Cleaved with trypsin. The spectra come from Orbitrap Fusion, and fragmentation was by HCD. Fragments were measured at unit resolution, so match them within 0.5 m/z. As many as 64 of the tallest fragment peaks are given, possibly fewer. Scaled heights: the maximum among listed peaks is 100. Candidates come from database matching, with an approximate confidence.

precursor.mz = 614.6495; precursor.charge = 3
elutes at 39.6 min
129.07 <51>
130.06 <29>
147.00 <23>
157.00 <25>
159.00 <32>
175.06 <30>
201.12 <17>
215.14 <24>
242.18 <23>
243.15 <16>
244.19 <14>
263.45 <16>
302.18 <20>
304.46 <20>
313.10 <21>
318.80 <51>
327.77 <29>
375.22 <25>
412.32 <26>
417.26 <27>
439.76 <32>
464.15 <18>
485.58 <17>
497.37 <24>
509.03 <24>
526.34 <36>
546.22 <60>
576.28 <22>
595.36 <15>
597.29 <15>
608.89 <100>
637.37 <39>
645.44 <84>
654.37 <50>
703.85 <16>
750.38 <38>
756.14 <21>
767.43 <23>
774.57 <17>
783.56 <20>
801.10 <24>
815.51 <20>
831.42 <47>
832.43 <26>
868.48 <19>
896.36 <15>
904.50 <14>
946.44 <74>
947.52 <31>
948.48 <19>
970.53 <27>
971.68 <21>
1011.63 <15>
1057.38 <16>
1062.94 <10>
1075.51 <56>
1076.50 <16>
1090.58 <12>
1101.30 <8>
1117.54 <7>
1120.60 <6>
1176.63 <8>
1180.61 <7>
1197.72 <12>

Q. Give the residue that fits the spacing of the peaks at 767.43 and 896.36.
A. Between the peaks lies a gap of 128.93, matching glutamate (E), for which the residue mass is 129.04.

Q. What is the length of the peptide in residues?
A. The peptide has 15 residues.

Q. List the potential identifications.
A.
- QLRQQLEDGEVEIER: confident

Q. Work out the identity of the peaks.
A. 175.06 [y1], 242.18 [b2], 327.77 [b5(2+)], 417.26 [y3], 439.76 [b7-H2O(2+)], 497.37 [b8-H2O(2+)], 526.34 [b4], 546.22 [y4], 608.89 [precursor-H2O(3+)], 637.37 [b5-NH3], 645.44 [y5], 654.37 [b5], 750.38 [b6-NH3], 767.43 [b6], 801.10 [y13(2+)], 831.42 [y7], 832.43 [y7 isotope], 896.36 [b7], 946.44 [y8], 947.52 [y8 isotope], 1011.63 [b8], 1075.51 [y9], 1076.50 [y9 isotope], 1180.61 [b10-NH3], 1197.72 [b10]